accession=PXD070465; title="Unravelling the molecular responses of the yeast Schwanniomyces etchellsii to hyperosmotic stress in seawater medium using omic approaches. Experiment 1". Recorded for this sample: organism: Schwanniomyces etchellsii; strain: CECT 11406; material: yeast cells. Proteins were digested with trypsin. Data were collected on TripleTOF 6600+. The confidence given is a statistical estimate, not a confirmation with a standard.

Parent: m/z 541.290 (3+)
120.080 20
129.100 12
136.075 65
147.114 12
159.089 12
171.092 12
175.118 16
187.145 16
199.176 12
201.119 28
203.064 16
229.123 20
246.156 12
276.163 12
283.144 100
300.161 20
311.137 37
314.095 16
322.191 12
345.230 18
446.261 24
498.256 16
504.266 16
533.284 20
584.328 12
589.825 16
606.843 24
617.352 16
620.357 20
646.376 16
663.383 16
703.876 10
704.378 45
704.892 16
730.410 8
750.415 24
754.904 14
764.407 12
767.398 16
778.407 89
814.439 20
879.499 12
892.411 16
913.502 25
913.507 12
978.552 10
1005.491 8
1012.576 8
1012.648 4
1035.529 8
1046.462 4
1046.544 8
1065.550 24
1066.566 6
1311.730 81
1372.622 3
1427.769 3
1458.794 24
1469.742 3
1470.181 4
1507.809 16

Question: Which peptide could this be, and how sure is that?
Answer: YFVEAVVGHASTITK [high, 99%]

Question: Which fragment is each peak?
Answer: 147.114 (y1); 620.357 (y6); 814.439 (y8); 913.507 (y9); 1012.576 (y10); 606.843 (y12++); 1311.730 (y13); 1458.794 (y14); 311.137 (b2); 129.100 (y1-H2O); 283.144 (a2); 120.080 (imm F); 136.075 (imm Y)

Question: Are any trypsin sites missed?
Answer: Count: 0.